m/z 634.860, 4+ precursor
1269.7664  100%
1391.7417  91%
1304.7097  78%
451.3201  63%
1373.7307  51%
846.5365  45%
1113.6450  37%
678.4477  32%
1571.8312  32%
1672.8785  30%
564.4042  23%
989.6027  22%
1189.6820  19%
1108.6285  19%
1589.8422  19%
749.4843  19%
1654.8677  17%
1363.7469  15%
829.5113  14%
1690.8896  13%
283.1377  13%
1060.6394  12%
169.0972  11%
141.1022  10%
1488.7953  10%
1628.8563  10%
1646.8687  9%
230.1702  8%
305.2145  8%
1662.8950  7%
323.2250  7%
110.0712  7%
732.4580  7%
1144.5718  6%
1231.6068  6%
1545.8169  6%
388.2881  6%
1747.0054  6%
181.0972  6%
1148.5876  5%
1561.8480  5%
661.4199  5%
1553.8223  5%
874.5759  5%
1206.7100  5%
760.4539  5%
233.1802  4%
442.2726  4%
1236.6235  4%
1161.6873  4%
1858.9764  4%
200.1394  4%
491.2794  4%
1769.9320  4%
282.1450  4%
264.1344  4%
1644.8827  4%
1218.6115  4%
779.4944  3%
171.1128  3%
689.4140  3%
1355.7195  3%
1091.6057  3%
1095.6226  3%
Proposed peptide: [+304.2071]-HK[+304.2071]DAEN[+0.9840]SPTTPANLK[+304.2071]
P(correct): 99%
Modifications: a TMTpro tag on the N-terminus, a TMTpro tag on K2, deamidation on N6 and a TMTpro tag on K15; Elemental formula: C92[13C]21H185N23[15N]6O35; Calculated monoisotopic mass: 2535.4115 Da; Cleavages seen: 14 of 14; Measured neutral mass: 2535.411 Da; Residues whose order the peaks leave open: none
Fragment assignments: [(451.32, "y(1)"), (564.40, "y(2)"), (678.45, "y(3)"), (749.48, "y(4)"), (846.54, "y(5)"), (442.27, "b(1)"), (874.58, "b(2)"), (989.60, "b(3)"), (1060.64, "b(4)"), (1189.68, "b(5)"), (1304.71, "b(6)"), (1391.74, "b(7)"), (1488.80, "b(8)"), (1589.84, "b(9)"), (1690.89, "b(10)"), (1858.98, "b(12)"), (661.42, "y(3)-NH3"), (732.46, "y(4)-NH3"), (829.51, "y(5)-NH3"), (1373.73, "b(7)-H2O"), (1571.83, "b(9)-H2O"), (1672.88, "b(10)-H2O"), (1769.93, "b(11)-H2O"), (1161.69, "a(5)"), (1363.75, "a(7)"), (1561.85, "a(9)"), (1662.90, "a(10)"), (141.10, "int. PA-CO"), (169.10, "int. PA"), (283.14, "int. PAN"), (110.07, "Imm-H"), (305.21, "intact tag")]

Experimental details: Sample: Rattus norvegicus. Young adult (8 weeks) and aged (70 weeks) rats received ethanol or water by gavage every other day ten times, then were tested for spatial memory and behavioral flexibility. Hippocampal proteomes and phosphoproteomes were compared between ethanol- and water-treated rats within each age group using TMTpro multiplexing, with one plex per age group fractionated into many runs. Sample details: material: hippocampus; time: young adult (8 weeks old at start); tmt mix: ethanol gavage and water gavage rats; fraction: 2. Proteins were proteolysed with trypsin. MS instrument: Q Exactive HF.